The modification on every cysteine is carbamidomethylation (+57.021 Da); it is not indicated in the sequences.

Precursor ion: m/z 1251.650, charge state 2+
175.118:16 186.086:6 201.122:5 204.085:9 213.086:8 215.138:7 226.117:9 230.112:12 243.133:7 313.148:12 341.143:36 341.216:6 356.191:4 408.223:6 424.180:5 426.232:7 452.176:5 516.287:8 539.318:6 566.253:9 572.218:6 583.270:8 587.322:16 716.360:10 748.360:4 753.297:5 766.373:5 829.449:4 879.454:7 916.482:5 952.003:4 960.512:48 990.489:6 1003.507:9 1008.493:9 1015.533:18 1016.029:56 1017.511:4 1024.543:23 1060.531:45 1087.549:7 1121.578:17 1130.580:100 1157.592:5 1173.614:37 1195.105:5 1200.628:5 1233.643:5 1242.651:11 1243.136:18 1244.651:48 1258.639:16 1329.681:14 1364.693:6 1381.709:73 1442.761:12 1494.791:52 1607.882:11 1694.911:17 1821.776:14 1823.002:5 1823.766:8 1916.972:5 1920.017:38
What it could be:
1) LEPDQPQSIIHALGSSLEANLNR	0.99
Calculated monoisotopic mass: 2501.2874 Da | Explained intensity: 87% | Bond coverage: 18 of 22 | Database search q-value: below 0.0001 | Protein: protein-arginine deiminase (PADI1, A0A671YIK1) | Protein positions: 30-52 | Taxon: Sparus aurata | Measured neutral mass: 2501.285 Da | Residues the ladder does not order: P3-D4, P6-Q7, N20-N22
Identified fragments: 175.118: y1; 186.086: int. AN; 201.122: int. SI; 213.086: int. PD; 215.138: a2; 226.117: int. QP; 243.133: b2; 313.148: int. PQS; 341.143: int. PDQ; 426.232: int. PQSI; 516.287: y4; 539.318: int. PQSII; 566.253: int. PDQPQ; 583.270: b5; 587.322: y5; 716.360: y6; 829.449: y7; 916.482: y8; 952.003: y18-NH3^2; 960.512: y18^2; 990.489: b9-H2O; 1003.507: y9; 1008.493: b9; 1015.533: y19-H2O^2; 1016.029: y19-NH3^2; 1024.543: y19^2; 1060.531: y10; 1121.578: b10; 1130.580: y21^2; 1173.614: y11; 1195.105: y22^2; 1242.651: parent-H2O^2; 1243.136: parent-NH3^2; 1244.651: y12; 1258.639: b11; 1329.681: b12; 1364.693: y13-NH3; 1381.709: y13; 1442.761: b13; 1494.791: y14; 1607.882: y15; 1694.911: y16; 1920.017: y18

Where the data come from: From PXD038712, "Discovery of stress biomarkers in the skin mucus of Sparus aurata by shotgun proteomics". The sample was prepared from Sparus aurata. Sample conditions: material: skin mucus; treatment: hypoxia. Protein cleavage by trypsin. MS instrument: Q Exactive.